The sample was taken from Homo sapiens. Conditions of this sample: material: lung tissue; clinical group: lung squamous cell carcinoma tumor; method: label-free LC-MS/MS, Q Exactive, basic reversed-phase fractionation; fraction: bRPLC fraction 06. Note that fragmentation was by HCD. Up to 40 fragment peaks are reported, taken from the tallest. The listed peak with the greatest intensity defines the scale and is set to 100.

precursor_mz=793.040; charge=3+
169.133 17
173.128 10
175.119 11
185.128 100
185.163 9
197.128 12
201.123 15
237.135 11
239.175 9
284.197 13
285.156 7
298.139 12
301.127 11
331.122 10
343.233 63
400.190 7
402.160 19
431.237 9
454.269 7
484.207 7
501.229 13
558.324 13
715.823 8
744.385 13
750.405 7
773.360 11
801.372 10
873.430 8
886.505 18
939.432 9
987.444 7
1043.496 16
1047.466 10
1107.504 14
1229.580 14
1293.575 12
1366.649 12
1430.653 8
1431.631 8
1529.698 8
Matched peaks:
- y3 +PVK, 343.23
- y5 +SQ, 558.32
- y7 +GE, 744.39
- y8 +E, 873.43
- y10 +SM[Oxidation], 1107.50
- y11 +W, 1293.58
- y12++ +H, 715.82
- y16++, 939.43
- y18++ +TD, 1047.47
- b2 +AL, 185.13
- b3 +V, 284.20
- y4-NH3, 454.27
- y10-CH4SO, 1043.50
- y11-CH4SO, 1229.58
- y13-CH4SO, 1529.70
- int(PV-CO), 169.13
- int(VT-CO), 173.13
- int(PV), 197.13
- int(VT), 201.12
- int(NAV), 285.16
- int(YH), 301.13
- int(TDNA), 402.16
Possible sequences: {"ALVTDNAVYHWSM[Oxidation]EGESQPVK": "confident, 99%"}
Chemical formula: C104H157N27O35S; Bond coverage: 10 of 20; Source protein: Clathrin heavy chain 1 (CLTC, Q00610); Residues: 120-140; Species: Homo sapiens; Precursor neutral mass: 2376.098 Da